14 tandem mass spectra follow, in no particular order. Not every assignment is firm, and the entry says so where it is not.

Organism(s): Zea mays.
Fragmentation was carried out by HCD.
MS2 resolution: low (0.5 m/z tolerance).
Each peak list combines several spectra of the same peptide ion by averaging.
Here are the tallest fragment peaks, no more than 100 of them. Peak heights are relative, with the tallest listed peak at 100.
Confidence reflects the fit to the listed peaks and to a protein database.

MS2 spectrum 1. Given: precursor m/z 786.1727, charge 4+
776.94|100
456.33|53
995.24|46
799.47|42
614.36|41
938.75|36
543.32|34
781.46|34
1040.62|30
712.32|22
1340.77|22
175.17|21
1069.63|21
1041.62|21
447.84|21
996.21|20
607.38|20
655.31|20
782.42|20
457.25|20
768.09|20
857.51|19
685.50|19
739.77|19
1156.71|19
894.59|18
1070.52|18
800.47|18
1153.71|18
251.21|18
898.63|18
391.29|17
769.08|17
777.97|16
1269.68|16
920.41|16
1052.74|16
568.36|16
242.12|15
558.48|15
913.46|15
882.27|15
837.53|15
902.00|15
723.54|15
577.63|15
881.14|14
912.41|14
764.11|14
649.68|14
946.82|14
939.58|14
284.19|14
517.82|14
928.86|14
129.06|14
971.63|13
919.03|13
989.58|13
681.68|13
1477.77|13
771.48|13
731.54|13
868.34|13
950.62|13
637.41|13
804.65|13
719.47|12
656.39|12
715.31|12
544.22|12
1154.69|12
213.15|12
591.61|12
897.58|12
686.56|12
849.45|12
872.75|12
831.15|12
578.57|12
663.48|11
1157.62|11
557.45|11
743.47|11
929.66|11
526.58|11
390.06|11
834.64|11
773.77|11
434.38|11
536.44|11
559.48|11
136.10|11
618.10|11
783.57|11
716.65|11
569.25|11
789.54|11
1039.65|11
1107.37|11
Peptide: HLVFASGSLQLIN[+0.9840]ALVHALSPDATAASPPSR (probable, 95%)
Matched peaks:
- 456.33: y4
- 995.24: y20++
- 799.47: b8
- 614.36: y6
- 938.75: y19++
- 543.32: y5
- 1040.62: b10
- 1340.77: y14
- 175.17: y1
- 1069.63: y11
- 1041.62: b10 iso1
- 655.31: b6
- 457.25: y4 iso1
- 857.51: y9
- 685.50: y7
- 739.77: y15++
- 1156.71: y12
- 1070.52: y11 iso1
- 800.47: b8 iso1
- 1153.71: b11
- 251.21: b2
- 1269.68: y13
- 568.36: b5
- 881.14: y18++
- 1477.77: y15
- 771.48: a8
- 637.41: b6-H2O
- 544.22: y5 iso1
- 1154.69: b11 iso1
- 1157.62: y12 iso1

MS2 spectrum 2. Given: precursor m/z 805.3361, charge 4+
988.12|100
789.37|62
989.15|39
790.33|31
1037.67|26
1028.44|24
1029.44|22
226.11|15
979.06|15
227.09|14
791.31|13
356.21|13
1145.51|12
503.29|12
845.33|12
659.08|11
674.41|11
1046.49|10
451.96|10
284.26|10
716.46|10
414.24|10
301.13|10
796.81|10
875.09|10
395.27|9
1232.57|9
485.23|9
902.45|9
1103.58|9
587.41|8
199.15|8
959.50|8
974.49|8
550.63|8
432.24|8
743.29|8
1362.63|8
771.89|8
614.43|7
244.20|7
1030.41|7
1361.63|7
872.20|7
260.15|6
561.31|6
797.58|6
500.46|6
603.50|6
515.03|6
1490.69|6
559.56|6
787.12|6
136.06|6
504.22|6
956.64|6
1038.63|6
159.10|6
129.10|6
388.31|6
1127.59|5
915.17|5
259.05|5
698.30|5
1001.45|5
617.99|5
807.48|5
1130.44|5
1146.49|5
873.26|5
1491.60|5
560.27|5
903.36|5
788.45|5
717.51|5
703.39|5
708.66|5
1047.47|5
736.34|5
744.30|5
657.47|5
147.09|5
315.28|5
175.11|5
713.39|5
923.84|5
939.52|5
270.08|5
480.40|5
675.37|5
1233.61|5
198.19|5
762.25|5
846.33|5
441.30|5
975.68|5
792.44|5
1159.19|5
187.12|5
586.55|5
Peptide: HYMAGNDIGSVVPEEEEEEEEEESSEHK (confident, 99%)
Matched peaks:
- 988.12: y16++
- 789.37: b7
- 790.33: b7 iso1
- 1037.67: y17++
- 1028.44: b10-H2O or y17-H2O++
- 979.06: y16-H2O++
- 1145.51: b11
- 503.29: b4
- 845.33: y7
- 659.08: y16+++
- 674.41: b6
- 1046.49: b10
- 451.96: b8++
- 284.26: y2
- 716.46: y6
- 414.24: b3-H2O
- 301.13: b2
- 875.09: y14++
- 395.27: b7++ or y3-H2O
- 1232.57: y10
- 485.23: b4-H2O
- 902.45: b8
- 1103.58: y9
- 587.41: y5
- 959.50: b9
- 974.49: y8
- 432.24: b3
- 1361.63: y11
- 500.46: y4
- 1490.69: y12
- 136.06: immonium Y
- 1127.59: b11-H2O
- 1146.49: b11 iso1
- 1491.60: y12 iso1
- 560.27: b5
- 903.36: b8 iso1
- 717.51: y6 iso1
- 1047.47: b10 iso1
- 147.09: y1
- 939.52: y15++
- 675.37: b6 iso1
- 1233.61: y10 iso1
- 846.33: y7 iso1
- 975.68: y8 iso1
- 1159.19: y20++

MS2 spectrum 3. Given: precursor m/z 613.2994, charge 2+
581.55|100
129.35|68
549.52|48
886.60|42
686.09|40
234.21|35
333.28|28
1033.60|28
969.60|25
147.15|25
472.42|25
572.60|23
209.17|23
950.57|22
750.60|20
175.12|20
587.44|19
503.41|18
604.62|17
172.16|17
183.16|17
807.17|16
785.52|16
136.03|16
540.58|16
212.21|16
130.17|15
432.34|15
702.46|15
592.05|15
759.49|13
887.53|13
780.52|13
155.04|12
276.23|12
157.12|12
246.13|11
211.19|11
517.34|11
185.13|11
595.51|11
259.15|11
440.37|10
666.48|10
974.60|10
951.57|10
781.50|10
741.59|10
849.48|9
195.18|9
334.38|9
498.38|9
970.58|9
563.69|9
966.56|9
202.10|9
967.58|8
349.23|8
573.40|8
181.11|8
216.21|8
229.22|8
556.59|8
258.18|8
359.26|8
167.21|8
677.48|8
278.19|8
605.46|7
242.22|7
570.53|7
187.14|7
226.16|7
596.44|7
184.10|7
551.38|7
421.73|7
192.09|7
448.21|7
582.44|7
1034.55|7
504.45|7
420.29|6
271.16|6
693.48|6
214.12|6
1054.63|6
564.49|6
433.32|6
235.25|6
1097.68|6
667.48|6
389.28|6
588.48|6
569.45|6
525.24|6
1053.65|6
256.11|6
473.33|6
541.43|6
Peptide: KM[+15.9949]TM[+15.9949]DDLIAR (confident, 99%)
Matched peaks:
- 549.52: y9++
- 1033.60: b9-H2O
- 472.42: y4
- 950.57: y8
- 175.12: y1
- 587.44: y5
- 604.62: precursor-H2O++
- 702.46: y6
- 276.23: b2
- 157.12: y1-H2O
- 246.13: y2
- 259.15: b2-NH3
- 951.57: y8 iso1
- 849.48: y7
- 349.23: a3
- 229.22: y2-NH3
- 258.18: b2-H2O
- 570.53: y5-NH3
- 1097.68: y9
- 588.48: y5 iso1
- 569.45: y5-H2O
- 473.33: y4 iso1

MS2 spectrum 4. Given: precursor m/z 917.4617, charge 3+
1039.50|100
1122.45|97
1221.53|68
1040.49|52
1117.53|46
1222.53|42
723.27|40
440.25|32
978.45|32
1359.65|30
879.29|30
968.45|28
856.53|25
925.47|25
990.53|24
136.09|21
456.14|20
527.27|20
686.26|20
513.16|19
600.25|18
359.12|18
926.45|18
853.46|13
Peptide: KVVISAPSADAPM[+15.9949]FVVGVNENSYDPK (probable, 90%)
Matched peaks:
- 1039.50: b11
- 1122.45: y10
- 1221.53: y11
- 1040.49: b11 iso1
- 1222.53: y11 iso1
- 723.27: y6
- 440.25: b4
- 968.45: b10
- 856.53: y15++
- 136.09: immonium Y
- 527.27: b5
- 359.12: y3
- 853.46: b9

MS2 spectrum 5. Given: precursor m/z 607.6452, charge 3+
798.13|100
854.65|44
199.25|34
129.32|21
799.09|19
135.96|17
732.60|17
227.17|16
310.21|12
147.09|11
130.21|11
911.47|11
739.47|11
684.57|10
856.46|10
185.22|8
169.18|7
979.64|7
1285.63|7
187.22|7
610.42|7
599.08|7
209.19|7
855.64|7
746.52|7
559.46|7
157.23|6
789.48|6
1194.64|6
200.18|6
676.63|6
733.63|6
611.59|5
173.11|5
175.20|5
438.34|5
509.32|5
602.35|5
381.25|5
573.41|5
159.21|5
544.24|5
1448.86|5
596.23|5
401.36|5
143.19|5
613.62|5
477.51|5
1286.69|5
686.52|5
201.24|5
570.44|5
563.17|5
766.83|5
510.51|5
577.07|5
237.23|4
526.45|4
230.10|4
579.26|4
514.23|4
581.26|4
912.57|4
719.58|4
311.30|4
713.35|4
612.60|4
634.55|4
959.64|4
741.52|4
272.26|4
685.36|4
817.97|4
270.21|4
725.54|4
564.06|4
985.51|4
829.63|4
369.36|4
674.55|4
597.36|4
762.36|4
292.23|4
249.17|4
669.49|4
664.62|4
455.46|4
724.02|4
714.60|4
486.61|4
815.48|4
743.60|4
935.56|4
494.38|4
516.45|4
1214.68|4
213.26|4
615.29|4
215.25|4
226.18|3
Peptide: ILMLRPADGN[+0.9840]ETAGAYK (confident, 99%)
Matched peaks:
- 798.13: y15++
- 854.65: y16++
- 199.25: a2
- 129.32: y1-H2O
- 135.96: immonium Y
- 732.60: y14++
- 227.17: b2
- 310.21: y2
- 147.09: y1
- 911.47: y9
- 739.47: y7
- 209.19: b2-H2O
- 438.34: y4
- 509.32: y5
- 381.25: y3
- 912.57: y9 iso1

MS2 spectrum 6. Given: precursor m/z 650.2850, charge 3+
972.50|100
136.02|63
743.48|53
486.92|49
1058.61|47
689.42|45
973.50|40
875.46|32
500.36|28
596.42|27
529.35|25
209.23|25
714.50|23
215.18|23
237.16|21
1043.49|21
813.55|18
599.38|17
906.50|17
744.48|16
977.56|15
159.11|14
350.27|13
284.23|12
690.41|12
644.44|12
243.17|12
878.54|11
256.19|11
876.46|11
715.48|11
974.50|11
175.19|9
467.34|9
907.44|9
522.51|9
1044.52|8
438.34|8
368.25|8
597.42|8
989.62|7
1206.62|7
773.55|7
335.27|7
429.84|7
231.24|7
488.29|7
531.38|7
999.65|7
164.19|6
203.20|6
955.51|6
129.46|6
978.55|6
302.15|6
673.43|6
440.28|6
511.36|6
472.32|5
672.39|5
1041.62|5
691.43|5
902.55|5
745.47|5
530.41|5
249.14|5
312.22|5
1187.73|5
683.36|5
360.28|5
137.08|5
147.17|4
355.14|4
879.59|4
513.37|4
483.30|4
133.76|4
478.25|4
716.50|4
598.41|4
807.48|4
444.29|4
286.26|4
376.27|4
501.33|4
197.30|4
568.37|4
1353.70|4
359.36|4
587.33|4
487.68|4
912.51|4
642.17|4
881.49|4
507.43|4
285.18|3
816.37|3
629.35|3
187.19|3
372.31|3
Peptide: HVMVEFYAPWC[+57.0215]GHC[+57.0215]R (confident, 99%)
Matched peaks:
- 972.50: y7
- 136.02: immonium Y
- 743.48: b6
- 486.92: y7++
- 689.42: y5
- 973.50: y7 iso1
- 875.46: y6
- 596.42: b5
- 529.35: y4
- 209.23: a2
- 237.16: b2
- 1043.49: y8
- 906.50: b7 or y14++
- 744.48: b6 iso1
- 977.56: b8
- 159.11: immonium W
- 350.27: b3-H2O
- 690.41: y5 iso1
- 644.44: precursor-H2O+++
- 876.46: y6 iso1
- 175.19: y1
- 467.34: b4
- 522.51: y8++
- 1044.52: y8 iso1
- 368.25: b3
- 597.42: b5 iso1
- 1206.62: y9
- 335.27: y2
- 955.51: y7-NH3
- 978.55: b8 iso1
- 511.36: y4-H2O
- 472.32: y3
- 530.41: y4 iso1
- 1353.70: y10
- 372.31: b6++

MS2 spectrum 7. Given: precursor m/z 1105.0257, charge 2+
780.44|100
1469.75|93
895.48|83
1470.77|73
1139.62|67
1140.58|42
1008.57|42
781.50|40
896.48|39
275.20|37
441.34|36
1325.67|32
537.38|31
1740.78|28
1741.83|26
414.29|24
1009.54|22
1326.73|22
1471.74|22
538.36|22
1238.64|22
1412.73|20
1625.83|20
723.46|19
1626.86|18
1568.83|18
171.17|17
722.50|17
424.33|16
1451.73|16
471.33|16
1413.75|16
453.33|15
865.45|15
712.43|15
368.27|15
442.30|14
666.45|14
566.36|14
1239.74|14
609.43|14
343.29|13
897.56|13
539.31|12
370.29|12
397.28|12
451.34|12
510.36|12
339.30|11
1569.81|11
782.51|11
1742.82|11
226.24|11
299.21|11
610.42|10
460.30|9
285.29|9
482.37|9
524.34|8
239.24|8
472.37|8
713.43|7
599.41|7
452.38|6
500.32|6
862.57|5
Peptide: GLAGGLN[+0.9840]GVGSSVMIDGGEFDGAK (confident, 99%)
Matched peaks:
- 780.44: y8
- 1469.75: y15
- 895.48: y9
- 1470.77: y15 iso1
- 1139.62: y11
- 1140.58: y11 iso1
- 1008.57: y10
- 781.50: y8 iso1
- 896.48: y9 iso1
- 275.20: y3
- 441.34: a6
- 1325.67: y13
- 537.38: y5
- 1740.78: y18
- 1741.83: y18 iso1
- 1009.54: y10 iso1
- 1326.73: y13 iso1
- 1238.64: y12
- 1412.73: y14
- 1625.83: y17
- 723.46: y7 or b9-NH3
- 1626.86: y17 iso1
- 1568.83: y16
- 171.17: b2
- 722.50: b9-H2O
- 1451.73: y15-H2O
- 1413.75: y14 iso1
- 712.43: a9
- 666.45: y6
- 566.36: b7-H2O
- 1239.74: y12 iso1
- 451.34: b6-H2O
- 339.30: b5-NH3
- 1569.81: y16 iso1
- 299.21: b4

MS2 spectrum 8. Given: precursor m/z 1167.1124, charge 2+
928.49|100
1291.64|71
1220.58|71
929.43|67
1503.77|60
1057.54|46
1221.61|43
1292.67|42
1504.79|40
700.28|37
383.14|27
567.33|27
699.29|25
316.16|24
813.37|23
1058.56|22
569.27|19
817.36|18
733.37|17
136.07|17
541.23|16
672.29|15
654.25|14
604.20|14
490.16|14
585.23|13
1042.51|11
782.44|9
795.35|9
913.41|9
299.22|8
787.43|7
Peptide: ISDWTNIVLAYEPVWAIGTGK (probable, 90%)
Matched peaks:
- 928.49: y9
- 1291.64: y12
- 1220.58: y11
- 1503.77: y14
- 1057.54: y10
- 1221.61: y11 iso1
- 1292.67: y12 iso1
- 1504.79: y14 iso1
- 700.28: b6-NH3
- 699.29: b6-H2O
- 316.16: b3
- 813.37: b7-NH3
- 1058.56: y10 iso1
- 136.07: immonium Y
- 585.23: b5-H2O
- 1042.51: b9
- 299.22: b3-NH3

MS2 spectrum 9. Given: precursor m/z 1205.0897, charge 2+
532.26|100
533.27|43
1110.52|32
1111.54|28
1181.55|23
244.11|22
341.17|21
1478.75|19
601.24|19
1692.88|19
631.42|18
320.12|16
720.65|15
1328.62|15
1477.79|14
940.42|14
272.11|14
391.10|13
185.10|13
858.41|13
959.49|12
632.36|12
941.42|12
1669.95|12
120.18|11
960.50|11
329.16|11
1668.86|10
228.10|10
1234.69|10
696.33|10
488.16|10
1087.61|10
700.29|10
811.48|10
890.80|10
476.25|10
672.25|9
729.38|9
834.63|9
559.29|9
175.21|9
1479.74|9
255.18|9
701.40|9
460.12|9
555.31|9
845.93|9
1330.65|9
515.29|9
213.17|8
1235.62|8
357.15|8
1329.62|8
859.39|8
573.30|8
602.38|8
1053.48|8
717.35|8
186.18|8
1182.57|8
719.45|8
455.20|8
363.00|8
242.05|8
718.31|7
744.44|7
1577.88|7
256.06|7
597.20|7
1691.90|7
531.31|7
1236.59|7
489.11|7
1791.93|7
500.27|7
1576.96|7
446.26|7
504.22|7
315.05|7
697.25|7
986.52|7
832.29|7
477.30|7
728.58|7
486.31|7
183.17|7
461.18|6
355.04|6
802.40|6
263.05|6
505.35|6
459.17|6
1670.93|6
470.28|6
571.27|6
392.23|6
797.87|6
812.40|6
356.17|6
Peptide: FDGALNVDVN[+0.9840]EFQTNLVPYPR (probable, 85%) or FDGALNVDVNEFQ[+0.9840]TNLVPYPR (unlikely, 10%)
Matched peaks (first sequence):
- 532.26: y4
- 533.27: y4 iso1
- 1478.75: y12
- 601.24: b6-NH3
- 1692.88: y14
- 631.42: y5
- 320.12: b3
- 272.11: y2
- 391.10: b4
- 858.41: y7
- 959.49: y8
- 1234.69: y10
- 1087.61: y9
- 700.29: b7-NH3
- 476.25: a5
- 175.21: y1
- 1479.74: y12 iso1
- 255.18: y2-NH3
- 515.29: y4-NH3
- 1235.62: y10 iso1
- 859.39: y7 iso1
- 602.38: b6-NH3 iso1
- 717.35: b7
- 744.44: y6
- 1577.88: y13
- 1791.93: y15
- 504.22: b5
- 832.29: b8
- 486.31: b5-H2O
- 263.05: b2

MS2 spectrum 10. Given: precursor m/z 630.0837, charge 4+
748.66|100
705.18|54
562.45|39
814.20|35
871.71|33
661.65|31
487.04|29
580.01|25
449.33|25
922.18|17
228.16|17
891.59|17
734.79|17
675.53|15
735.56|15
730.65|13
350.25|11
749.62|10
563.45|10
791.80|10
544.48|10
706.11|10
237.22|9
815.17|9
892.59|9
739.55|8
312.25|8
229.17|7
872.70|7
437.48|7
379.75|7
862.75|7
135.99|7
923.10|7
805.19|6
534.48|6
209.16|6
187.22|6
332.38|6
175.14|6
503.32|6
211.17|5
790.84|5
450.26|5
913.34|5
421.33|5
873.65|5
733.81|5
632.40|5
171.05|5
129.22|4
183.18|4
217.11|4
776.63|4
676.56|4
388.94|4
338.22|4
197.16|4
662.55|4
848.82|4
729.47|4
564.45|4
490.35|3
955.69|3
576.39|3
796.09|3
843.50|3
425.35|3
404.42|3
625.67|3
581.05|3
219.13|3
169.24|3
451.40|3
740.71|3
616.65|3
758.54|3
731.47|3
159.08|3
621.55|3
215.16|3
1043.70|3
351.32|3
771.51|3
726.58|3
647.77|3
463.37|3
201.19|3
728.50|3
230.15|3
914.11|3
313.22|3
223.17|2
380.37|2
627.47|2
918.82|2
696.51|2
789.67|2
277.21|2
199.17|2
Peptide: HVLVILTDMSSYADALREVSAAR (confident, 99%)
Matched peaks:
- 748.66: y14++
- 705.18: y13++
- 562.45: b5
- 814.20: y15++
- 871.71: y16++
- 661.65: y12++
- 487.04: y9++
- 580.01: y11++
- 449.33: b4
- 922.18: y17++
- 228.16: y2-H2O
- 891.59: b8
- 734.79: b20+++
- 675.53: b6
- 350.25: b3
- 563.45: b5 iso1
- 544.48: y10++ or b5-H2O
- 237.22: b2
- 892.59: b8 iso1
- 209.16: a2
- 175.14: y1
- 503.32: y5
- 450.26: b4 iso1
- 632.40: y6
- 776.63: b7
- 676.56: b6 iso1
- 758.54: b7-H2O
- 351.32: b3 iso1
- 771.51: y7-NH3

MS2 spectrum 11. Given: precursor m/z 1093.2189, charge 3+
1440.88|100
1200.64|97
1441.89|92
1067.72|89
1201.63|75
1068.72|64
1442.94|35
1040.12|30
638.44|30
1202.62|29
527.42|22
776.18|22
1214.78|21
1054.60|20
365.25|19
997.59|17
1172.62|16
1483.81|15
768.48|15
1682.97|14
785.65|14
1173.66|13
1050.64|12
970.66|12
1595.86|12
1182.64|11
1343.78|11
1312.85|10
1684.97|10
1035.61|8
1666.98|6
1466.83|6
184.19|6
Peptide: HAGVC[+57.0215]LETQGFPNAINQPEFPSVVVRPGEK (probable, 90%)
Matched peaks:
- 1440.88: y13
- 1200.64: b11
- 1441.89: y13 iso1
- 1067.72: y10
- 1201.63: b11 iso1
- 1068.72: y10 iso1
- 638.44: b6
- 527.42: b10++
- 1214.78: y11
- 365.25: b4
- 1172.62: a11
- 1682.97: y15
- 1050.64: y10-NH3
- 970.66: y9
- 1595.86: b15
- 1182.64: b11-H2O
- 1343.78: y12
- 1035.61: b10-H2O

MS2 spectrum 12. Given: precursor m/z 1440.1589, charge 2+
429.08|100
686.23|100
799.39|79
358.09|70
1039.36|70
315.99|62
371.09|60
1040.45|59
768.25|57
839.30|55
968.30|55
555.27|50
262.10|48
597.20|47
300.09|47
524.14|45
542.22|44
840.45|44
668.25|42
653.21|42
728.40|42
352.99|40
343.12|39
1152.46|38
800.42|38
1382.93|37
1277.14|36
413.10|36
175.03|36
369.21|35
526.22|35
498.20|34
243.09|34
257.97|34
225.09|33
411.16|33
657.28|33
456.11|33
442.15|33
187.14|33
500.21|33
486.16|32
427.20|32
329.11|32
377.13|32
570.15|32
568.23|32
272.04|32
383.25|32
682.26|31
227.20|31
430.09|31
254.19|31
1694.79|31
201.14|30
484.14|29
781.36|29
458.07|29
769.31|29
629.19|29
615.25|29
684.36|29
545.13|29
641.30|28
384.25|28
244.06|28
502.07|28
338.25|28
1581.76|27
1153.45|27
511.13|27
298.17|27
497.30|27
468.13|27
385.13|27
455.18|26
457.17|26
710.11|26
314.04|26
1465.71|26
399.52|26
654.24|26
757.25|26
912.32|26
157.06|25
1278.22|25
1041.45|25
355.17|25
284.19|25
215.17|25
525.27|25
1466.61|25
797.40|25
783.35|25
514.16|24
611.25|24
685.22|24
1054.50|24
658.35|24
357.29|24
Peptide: IEDAIDAAISWLDAN[+0.9840]QLAEADEFDDK (likely, 65%) or IEDAIDAAISWLDANQ[+0.9840]LAEADEFDDK (unlikely, 35%)
Matched peaks (first sequence):
- 429.08: b4
- 799.39: b8
- 358.09: b3
- 1039.36: y9
- 768.25: y6
- 839.30: y7
- 968.30: y8
- 262.10: y2
- 524.14: y4
- 542.22: b5
- 653.21: y5
- 728.40: b7
- 1152.46: y10
- 800.42: b8 iso1
- 243.09: b2
- 225.09: b2-H2O
- 411.16: b4-H2O
- 657.28: b6
- 377.13: y3
- 430.09: b4 iso1
- 1694.79: y15
- 781.36: b8-H2O
- 769.31: y6 iso1
- 629.19: a6
- 1581.76: b15-H2O or y14
- 1153.45: y10 iso1
- 912.32: b9
- 215.17: a2
- 514.16: a5

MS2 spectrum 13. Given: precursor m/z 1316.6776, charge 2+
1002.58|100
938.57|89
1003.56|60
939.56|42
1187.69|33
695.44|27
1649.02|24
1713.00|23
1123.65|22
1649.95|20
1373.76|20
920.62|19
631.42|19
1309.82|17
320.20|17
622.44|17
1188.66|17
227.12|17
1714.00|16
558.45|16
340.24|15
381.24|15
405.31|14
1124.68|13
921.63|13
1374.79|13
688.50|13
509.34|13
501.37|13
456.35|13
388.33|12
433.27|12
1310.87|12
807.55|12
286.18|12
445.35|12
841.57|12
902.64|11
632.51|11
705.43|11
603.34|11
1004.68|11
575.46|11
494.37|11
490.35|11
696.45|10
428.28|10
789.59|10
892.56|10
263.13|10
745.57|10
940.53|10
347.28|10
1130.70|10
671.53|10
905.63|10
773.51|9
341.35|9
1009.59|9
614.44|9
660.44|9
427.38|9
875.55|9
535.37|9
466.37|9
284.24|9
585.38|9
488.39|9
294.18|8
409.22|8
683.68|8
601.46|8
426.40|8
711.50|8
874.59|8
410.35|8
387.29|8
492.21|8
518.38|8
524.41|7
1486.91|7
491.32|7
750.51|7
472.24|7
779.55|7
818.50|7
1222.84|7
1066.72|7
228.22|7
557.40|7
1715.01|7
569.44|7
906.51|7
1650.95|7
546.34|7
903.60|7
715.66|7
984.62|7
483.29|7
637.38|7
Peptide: FDGILGLGFPEISVGGAPPIWQSM[+15.9949]K (confident, 99%)
Matched peaks:
- 1002.58: y8
- 1003.56: y8 iso1
- 1187.69: y11
- 695.44: y5
- 1713.00: y16
- 1373.76: y13
- 920.62: b9
- 320.20: b3
- 1188.66: y11 iso1
- 1714.00: y16 iso1
- 381.24: y3
- 405.31: a4
- 921.63: b9 iso1
- 1374.79: y13 iso1
- 688.50: a7
- 509.34: y4
- 433.27: b4
- 902.64: b9-H2O
- 603.34: b6
- 575.46: a6
- 696.45: y5 iso1
- 892.56: a9
- 263.13: b2
- 745.57: a8
- 1130.70: y10
- 905.63: y7
- 773.51: b8
- 585.38: b6-H2O
- 294.18: y2
- 492.21: y4-NH3
- 518.38: a5
- 1486.91: y14
- 906.51: y7 iso1
- 546.34: b5
- 903.60: b9-H2O iso1
- 984.62: y8-H2O

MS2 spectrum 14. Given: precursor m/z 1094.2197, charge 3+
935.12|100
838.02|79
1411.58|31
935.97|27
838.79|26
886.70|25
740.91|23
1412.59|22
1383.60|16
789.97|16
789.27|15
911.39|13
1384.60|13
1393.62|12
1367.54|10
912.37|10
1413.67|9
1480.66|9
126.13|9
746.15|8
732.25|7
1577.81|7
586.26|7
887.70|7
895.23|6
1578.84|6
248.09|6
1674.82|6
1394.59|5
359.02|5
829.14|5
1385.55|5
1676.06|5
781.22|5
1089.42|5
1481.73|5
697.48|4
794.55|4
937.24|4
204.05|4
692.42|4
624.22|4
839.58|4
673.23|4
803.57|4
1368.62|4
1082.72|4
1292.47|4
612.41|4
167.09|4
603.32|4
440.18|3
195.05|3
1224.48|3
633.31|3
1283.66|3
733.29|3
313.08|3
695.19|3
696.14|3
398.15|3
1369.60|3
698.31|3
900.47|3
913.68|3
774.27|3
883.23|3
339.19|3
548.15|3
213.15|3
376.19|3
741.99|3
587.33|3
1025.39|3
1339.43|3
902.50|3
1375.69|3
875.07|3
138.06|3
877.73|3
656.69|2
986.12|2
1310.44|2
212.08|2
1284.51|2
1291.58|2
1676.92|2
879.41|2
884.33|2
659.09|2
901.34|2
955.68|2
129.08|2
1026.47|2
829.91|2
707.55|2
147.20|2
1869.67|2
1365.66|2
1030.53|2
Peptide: IQRPEASEPSQ[+0.9840]STPPPPPPQQQQTSPLQTK (likely, 70%) or IQRPEASEPSQSTPPPPPPQQ[+0.9840]QQTSPLQTK (unlikely, 15%) or IQRPEASEPSQSTPPPPPPQ[+0.9840]QQQTSPLQTK (unlikely, 10%)
Matched peaks (first sequence):
- 935.12: y17++
- 838.02: y15++
- 886.70: y16++
- 740.91: y13++
- 1383.60: y12
- 789.27: y14++
- 911.39: b8
- 1384.60: y12 iso1
- 1393.62: y26++
- 1480.66: y13
- 1577.81: y14
- 586.26: y5
- 1578.84: y14 iso1
- 248.09: y2
- 1674.82: y15
- 1481.73: y13 iso1
- 692.42: y12++
- 624.22: b5
- 673.23: y6
- 1224.48: b11
- 398.15: b3
- 774.27: y7
- 376.19: y3
- 587.33: y5 iso1
- 902.50: y8
- 129.08: y1-H2O
- 1365.66: y12-H2O
- 1030.53: y9